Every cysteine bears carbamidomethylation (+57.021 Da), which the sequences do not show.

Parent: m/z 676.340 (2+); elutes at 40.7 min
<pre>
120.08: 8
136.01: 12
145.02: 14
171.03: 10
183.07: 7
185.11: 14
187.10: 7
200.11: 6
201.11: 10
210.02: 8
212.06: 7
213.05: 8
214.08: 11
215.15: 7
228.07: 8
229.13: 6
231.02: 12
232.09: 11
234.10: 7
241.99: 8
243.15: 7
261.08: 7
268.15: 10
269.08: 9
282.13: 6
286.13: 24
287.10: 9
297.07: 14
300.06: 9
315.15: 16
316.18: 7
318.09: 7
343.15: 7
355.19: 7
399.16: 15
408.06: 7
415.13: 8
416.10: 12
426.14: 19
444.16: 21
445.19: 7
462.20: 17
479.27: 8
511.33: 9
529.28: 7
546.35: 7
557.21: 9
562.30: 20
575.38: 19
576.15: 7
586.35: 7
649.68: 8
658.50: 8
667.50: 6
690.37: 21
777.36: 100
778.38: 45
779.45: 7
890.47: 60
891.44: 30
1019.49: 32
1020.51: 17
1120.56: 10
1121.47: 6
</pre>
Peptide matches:
  SGSTEISQYITR[Label:13C(6)15N(4)] (0.99)
PTMs: a heavy SILAC label on R12
Formula: C50[13C]6H92N12[15N]4O22
Backbone bonds with an ion: 10 of 11
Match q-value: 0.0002
From protein: Outer spore wall assembly protein SHE10 (SHE10, P53075)
Taxon: Saccharomyces cerevisiae
Observed mass: 1350.665 Da
Fragment annotation: y1 +R[Label:13C(6)15N(4)] = 185.11, y2 +T = 286.13, y3 +I = 399.16, y4 +Y = 562.30, y5 +Q = 690.37, y6 +S = 777.36, y7 +I = 890.47, y8 +E = 1019.49, y9 +T = 1120.56, b2 +SG = 145.02, b3 +S = 232.09, b5 +TE = 462.20, b6 +I = 575.38, y2-H2O = 268.15, b3-H2O = 214.08, b4-H2O = 315.15, b5-H2O = 444.16, b6-H2O = 557.21, parent-H2O++ = 667.50, imm Y = 136.01, b5-H2O iso1 = 445.19, y6 iso1 = 778.38, y7 iso1 = 891.44, y8 iso1 = 1020.51, y9 iso1 = 1121.47

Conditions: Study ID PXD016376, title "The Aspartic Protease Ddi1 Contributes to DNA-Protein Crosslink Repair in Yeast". Taxon: Saccharomyces cerevisiae. Recorded for this sample: material: chromatin fraction. Cleavage enzyme: trypsin. Mass spectrometer Orbitrap Fusion, fragmentation HCD. Fragment masses are of low resolution, good to about 0.5 m/z.